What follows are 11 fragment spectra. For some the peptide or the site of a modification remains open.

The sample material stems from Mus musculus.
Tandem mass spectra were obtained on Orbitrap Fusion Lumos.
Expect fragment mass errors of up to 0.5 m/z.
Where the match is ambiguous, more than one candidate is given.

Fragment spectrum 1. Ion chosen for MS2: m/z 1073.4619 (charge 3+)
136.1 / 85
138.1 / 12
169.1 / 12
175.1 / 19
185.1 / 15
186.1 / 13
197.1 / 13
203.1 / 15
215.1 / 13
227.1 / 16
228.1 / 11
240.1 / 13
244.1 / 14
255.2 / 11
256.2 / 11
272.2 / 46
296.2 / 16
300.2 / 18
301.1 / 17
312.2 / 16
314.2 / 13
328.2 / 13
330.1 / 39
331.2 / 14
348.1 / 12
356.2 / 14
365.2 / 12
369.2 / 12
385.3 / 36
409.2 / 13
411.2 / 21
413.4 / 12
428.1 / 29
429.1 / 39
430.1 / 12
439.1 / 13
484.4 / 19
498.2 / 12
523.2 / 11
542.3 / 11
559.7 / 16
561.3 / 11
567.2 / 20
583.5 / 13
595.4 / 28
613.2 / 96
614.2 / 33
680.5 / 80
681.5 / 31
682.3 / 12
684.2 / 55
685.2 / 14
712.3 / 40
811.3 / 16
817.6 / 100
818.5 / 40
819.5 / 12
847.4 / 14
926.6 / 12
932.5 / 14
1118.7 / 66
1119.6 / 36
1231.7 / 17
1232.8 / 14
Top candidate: (pyro)-QDSDS(ph)DVVDVEDTEQDFIGEDHPVVIPR (0.60); (pyro)-QDSDSDVVDVEDT(ph)EQDFIGEDHPVVIPR (0.35)
The doubt is over which residue is modified.
Protein: Calmodulin-regulated spectrin-associated protein 1 (Camsap1, A2AHC3)
Ions assigned for the first candidate:
  817.6 y7
  613.2 b6-H3PO4
  680.5 y6
  1118.7 y10
  684.2 b12 2+
  272.2 y2
  712.3 b7-H3PO4
  818.5 y7 M+1
  429.1 b4
  385.3 y3
  1119.6 y10 M+1
  614.2 b6-H3PO4 M+1
  681.5 y6 M+1
  411.2 b4-H2O
  484.4 y4
  175.1 y1
  1231.7 y11
  227.1 b2
  811.3 b8-H3PO4 or y14 2+
  296.2 b3-H2O
  932.5 y8
  1232.8 y11 M+1
  314.2 b3
  583.5 y5
  498.2 b5-H3PO4
  430.1 b4 M+1
  926.6 y16 2+
  255.2 y2-NH3

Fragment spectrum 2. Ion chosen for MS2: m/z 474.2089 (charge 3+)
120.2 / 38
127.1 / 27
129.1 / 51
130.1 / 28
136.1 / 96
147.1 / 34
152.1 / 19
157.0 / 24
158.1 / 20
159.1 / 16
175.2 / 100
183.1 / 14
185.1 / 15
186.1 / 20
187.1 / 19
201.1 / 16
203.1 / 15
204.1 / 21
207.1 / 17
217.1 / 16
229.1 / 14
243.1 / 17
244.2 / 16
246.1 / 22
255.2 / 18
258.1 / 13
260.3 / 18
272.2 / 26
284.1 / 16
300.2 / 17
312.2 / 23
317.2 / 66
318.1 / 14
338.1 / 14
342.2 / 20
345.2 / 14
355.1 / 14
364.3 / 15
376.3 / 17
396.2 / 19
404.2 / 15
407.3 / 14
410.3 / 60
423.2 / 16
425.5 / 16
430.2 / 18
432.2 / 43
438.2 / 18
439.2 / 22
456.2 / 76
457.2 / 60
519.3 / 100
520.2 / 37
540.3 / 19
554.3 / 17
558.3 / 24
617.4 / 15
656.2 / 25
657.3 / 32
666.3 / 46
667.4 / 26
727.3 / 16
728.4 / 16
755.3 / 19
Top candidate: KGS(ph)SSEVFSDAAR (0.40); KGSS(ph)SEVFSDAAR (0.35); KGSSS(ph)EVFSDAAR (0.20)
The doubt is over which residue is modified.
Protein: Rho GTPase-activating protein 21 (Arhgap21, Q6DFV3)
Ions assigned for the first candidate:
  519.3 y5
  175.2 y1
  317.2 y3
  666.3 y6
  432.2 y4
  120.2 imm(F)
  520.2 y5 M+1
  657.3 b7-H3PO4
  667.4 y6 M+1
  656.2 b6
  558.3 b6-H3PO4
  246.1 y2
  186.1 b2
  342.2 b4-H3PO4
  755.3 b7
  255.2 b3-H3PO4
  260.3 y5 2+
  229.1 y2-NH3

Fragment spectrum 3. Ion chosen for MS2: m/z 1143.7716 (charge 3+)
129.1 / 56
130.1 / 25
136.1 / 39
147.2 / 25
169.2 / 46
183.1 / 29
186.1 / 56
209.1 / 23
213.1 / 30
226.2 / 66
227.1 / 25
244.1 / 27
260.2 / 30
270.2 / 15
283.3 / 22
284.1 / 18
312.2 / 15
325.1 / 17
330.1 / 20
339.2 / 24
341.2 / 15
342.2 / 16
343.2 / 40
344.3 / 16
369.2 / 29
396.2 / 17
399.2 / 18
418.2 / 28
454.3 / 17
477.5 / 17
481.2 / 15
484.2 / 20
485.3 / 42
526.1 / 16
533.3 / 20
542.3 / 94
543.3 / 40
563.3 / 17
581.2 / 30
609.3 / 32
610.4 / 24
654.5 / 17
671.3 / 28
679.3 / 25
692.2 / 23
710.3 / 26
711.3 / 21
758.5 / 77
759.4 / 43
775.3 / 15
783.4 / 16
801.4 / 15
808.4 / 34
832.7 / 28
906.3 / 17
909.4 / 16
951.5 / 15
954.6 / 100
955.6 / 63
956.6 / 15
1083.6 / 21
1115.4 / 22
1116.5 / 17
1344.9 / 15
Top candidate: GQMTEDIRS(ph)DVEEPDS(ph)S(ph)DDEPVSEGPQLK (0.50); GQMT(ph)EDIRSDVEEPDS(ph)S(ph)DDEPVSEGPQLK (0.40); GQMT(ph)EDIRS(ph)DVEEPDSS(ph)DDEPVSEGPQLK (0.05); GQMT(ph)EDIRS(ph)DVEEPDS(ph)SDDEPVSEGPQLK (0.05)
The doubt is over which residue is modified.
Protein: Ceramide synthase 4 (Cers4, Q9D6J1)
Ions assigned for the first candidate:
  954.6 y9
  542.3 y5
  758.5 y7
  955.6 y9 M+1
  186.1 b2
  129.1 y1-H2O
  759.4 y7 M+1
  485.3 y4
  543.3 y5 M+1
  260.2 y2
  418.2 b4
  671.3 y6
  147.2 y1
  1115.4 b10-H3PO4
  1083.6 y10
  775.3 b7

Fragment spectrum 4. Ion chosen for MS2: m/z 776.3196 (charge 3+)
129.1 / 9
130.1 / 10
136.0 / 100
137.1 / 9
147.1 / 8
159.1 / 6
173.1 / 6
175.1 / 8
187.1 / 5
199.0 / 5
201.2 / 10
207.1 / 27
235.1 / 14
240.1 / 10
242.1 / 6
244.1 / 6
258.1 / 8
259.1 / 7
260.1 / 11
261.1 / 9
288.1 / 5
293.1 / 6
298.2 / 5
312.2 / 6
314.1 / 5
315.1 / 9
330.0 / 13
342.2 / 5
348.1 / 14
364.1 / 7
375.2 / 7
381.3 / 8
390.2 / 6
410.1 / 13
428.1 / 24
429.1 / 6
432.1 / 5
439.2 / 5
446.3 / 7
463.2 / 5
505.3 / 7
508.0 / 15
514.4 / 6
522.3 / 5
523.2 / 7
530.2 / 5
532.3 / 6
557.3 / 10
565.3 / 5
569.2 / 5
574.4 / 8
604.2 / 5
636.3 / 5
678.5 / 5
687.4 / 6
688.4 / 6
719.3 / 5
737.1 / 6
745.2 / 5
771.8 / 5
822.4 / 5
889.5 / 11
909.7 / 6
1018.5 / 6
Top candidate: SFEQPS(ph)SEAS(ph)VEDSIQADLK (0.60); SFEQPSS(ph)EAS(ph)VEDSIQADLK (0.25); SFEQPS(ph)S(ph)EASVEDSIQADLK (0.10)
The doubt is over which residue is modified.
Protein: DmX-like protein 1 (Dmxl1, Q6PNC0)
Ions assigned for the first candidate:
  207.1 a2
  235.1 b2
  889.5 y8
  260.1 y2
  130.1 y1-NH3
  557.3 y5-NH3
  129.1 y1-H2O
  574.4 y5
  147.1 y1
  364.1 b3
  375.2 y3
  446.3 y4
  242.1 y2-H2O
  687.4 y6
  1018.5 y9
  771.8 b14-H3PO4 2+
  678.5 y12 2+

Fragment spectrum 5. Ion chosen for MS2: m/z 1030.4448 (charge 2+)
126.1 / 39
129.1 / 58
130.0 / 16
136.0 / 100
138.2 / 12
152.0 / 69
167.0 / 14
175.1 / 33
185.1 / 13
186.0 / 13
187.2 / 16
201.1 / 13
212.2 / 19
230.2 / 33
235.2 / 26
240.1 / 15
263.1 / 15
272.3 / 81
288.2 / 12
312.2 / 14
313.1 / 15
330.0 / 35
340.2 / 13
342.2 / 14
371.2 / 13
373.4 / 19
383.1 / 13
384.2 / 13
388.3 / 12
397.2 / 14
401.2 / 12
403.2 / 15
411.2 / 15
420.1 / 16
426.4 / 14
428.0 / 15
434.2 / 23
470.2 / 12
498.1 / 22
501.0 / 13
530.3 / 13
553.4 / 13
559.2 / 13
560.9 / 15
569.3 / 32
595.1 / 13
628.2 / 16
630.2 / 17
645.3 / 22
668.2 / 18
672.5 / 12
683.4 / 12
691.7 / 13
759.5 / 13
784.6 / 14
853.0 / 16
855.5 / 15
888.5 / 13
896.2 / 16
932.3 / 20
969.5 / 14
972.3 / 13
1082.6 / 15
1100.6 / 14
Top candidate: unknown

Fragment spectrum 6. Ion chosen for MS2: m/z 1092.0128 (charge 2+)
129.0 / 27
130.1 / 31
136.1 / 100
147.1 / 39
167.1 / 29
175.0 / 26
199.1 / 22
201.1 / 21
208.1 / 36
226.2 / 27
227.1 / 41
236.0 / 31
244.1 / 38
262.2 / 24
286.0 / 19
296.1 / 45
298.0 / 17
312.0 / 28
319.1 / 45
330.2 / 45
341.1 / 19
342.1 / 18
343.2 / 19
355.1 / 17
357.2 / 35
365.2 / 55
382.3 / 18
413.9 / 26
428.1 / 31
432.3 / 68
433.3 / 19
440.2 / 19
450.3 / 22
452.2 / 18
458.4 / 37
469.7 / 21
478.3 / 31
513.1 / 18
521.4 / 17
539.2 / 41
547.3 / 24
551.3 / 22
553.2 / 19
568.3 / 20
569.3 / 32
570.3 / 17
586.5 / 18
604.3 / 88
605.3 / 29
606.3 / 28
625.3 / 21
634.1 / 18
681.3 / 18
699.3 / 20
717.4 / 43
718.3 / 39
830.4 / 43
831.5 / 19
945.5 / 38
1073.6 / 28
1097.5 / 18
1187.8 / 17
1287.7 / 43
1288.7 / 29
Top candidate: SSS(ph)SPELQTLQDILGDLGDK (0.55); SSSS(ph)PELQTLQDILGDLGDK (0.25); SS(ph)SSPELQTLQDILGDLGDK (0.05); S(ph)SSSPELQTLQDILGDLGDK (0.05)
The doubt is over which residue is modified.
Protein: Tuberin (Tsc2, Q61037)
Ions assigned for the first candidate:
  604.3 y6
  432.3 y4
  319.1 y3
  830.4 y8
  1287.7 y12
  717.4 y7
  147.1 y1 or a2
  945.5 y9
  244.1 b3-H3PO4
  428.1 b5-H3PO4
  1288.7 y12 M+1
  605.3 y6 M+1
  1073.6 y10
  129.0 y1-H2O
  175.0 b2
  262.2 y2
  547.3 y5
  699.3 y7-H2O or y13-H2O 2+
  433.3 y4 M+1
  831.5 y8 M+1

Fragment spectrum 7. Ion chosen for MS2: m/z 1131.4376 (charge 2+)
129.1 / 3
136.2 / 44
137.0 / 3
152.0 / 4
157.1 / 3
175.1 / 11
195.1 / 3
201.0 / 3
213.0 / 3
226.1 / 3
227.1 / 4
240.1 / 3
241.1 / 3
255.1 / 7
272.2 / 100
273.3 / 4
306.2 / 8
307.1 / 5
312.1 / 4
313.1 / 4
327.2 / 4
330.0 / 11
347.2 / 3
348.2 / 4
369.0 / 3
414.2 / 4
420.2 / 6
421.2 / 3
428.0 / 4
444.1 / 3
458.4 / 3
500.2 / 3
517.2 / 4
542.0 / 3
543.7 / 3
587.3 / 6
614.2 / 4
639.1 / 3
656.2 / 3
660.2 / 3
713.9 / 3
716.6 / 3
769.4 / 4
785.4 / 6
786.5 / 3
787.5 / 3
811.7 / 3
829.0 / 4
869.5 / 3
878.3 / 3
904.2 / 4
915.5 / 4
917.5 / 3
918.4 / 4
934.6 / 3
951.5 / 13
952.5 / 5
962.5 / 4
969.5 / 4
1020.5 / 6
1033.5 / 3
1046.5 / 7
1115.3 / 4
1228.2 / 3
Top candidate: MPTQSDEEKS(ph)PS(ph)PTAEDPR (0.95)
Formula: C85H138N24O42P2S
Mass error: +0.4 ppm
Protein: Metastasis-associated protein MTA3 (Mta3, Q924K8)
Stretches of unproven order: M1-T3, S5-E8, S10-S12, P13-T14, A15-D17
Ions assigned:
  272.2 y2
  951.5 y9-H3PO4
  330.0 b3
  175.1 y1
  255.1 y2-NH3
  1046.5 b9
  587.3 y5
  785.4 y7
  312.1 b3-H2O
  918.4 b8
  517.2 a5
  458.4 b4
  786.5 y7 M+1

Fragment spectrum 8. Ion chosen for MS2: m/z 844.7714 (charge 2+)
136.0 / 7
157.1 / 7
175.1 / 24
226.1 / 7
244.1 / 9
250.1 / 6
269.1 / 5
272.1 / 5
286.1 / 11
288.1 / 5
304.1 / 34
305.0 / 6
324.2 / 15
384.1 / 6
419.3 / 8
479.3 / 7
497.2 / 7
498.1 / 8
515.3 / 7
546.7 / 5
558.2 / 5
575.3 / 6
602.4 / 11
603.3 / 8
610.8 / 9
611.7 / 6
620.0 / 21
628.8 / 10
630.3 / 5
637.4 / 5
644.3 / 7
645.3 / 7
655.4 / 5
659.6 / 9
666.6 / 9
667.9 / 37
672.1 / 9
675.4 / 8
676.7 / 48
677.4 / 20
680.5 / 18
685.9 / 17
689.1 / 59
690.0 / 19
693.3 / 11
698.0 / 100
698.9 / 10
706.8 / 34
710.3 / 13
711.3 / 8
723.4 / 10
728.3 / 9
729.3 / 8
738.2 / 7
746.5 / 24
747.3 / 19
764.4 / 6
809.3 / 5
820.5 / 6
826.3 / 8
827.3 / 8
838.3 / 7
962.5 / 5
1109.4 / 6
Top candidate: unassigned

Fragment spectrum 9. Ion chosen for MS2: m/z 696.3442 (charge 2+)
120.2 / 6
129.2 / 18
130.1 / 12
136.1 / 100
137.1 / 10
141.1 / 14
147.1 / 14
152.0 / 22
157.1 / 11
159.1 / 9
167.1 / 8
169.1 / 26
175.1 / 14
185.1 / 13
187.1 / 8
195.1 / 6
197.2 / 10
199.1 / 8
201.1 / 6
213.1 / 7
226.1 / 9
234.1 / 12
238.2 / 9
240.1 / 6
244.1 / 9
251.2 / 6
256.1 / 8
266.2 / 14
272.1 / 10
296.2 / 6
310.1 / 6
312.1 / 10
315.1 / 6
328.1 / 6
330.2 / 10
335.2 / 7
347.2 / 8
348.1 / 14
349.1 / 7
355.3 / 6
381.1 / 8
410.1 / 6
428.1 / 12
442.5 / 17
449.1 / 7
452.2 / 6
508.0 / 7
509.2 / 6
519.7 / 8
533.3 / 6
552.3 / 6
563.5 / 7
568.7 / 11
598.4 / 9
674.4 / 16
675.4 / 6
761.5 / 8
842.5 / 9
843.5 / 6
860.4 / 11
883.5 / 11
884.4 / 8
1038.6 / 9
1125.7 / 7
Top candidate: APSPVVS(ph)PTELSK (0.90); APS(ph)PVVSPTELSK (0.10)
The doubt is over which residue is modified.
Formula: C58H99N14O23P
Mass error: -0.5 ppm
Protein: SH3 and multiple ankyrin repeat domains protein 2 (Shank2, Q80Z38)
Stretches of unproven order: A1-P2, P4-V5, V6-S7, P8-E10
Ions assigned for the first candidate:
  169.1 b2
  129.2 y1-H2O
  674.4 y6
  141.1 a2
  147.1 y1
  234.1 y2
  568.7 y10 2+
  330.2 y3-NH3
  238.2 b3-H2O
  1038.6 y10-H3PO4
  842.5 y8-H3PO4
  256.1 b3
  347.2 y3
  1125.7 y11-H3PO4
  563.5 y11-H3PO4 2+
  335.2 b4-H2O
  533.3 b6-H2O
  843.5 y8-H3PO4 M+1
  452.2 b5
  675.4 y6 M+1

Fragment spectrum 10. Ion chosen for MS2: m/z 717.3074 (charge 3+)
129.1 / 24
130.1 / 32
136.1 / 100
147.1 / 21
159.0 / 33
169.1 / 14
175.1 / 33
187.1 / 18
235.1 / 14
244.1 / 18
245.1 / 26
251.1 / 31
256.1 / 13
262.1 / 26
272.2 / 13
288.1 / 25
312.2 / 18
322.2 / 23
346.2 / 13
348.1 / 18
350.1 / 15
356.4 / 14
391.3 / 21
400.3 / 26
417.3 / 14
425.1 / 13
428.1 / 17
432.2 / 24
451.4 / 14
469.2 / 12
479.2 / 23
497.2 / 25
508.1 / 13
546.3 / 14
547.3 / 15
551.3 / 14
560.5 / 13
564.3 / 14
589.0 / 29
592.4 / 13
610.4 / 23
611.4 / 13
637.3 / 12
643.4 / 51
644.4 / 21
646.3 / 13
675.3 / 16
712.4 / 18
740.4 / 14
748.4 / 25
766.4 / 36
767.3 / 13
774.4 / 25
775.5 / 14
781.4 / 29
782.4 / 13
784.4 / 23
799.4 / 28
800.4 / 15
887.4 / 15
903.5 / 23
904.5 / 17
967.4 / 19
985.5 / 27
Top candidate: ETEHISSPWGESS(ph)PEELR (0.90); ETEHISSPWGES(ph)SPEELR (0.10)
The doubt is over which residue is modified.
Formula: C88H133N24O37P
Mass error: +0.1 ppm
Protein: GATOR2 complex protein WDR59 (Wdr59, Q8C0M0)
Stretches of unproven order: E1-H4, I5-S7, P8-S13
Ions assigned for the first candidate:
  643.4 y5
  766.4 b7-H2O
  159.0 imm(W)
  175.1 y1
  799.4 y7-H3PO4
  288.1 y2
  497.2 b4
  784.4 b7
  322.2 y5 2+
  644.4 y5 M+1
  712.4 y6-H3PO4
  800.4 y7-H3PO4 M+1
  546.3 y4
  417.3 y3
  767.3 b7-H2O M+1
  469.2 a4

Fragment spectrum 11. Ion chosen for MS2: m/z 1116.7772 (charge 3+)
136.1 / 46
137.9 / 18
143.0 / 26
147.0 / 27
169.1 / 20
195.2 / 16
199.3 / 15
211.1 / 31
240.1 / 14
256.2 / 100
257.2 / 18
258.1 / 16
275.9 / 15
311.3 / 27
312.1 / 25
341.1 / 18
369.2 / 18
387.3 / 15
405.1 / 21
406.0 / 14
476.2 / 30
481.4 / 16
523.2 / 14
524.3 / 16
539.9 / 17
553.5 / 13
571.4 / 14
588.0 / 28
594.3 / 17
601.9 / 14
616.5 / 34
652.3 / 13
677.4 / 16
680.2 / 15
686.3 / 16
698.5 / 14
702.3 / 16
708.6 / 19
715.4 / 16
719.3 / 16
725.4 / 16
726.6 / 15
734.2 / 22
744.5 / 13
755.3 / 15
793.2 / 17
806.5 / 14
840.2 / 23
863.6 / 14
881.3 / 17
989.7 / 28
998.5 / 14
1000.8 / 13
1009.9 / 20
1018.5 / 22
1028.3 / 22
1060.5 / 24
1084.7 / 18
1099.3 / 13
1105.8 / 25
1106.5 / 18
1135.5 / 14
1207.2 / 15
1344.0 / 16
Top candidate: unassigned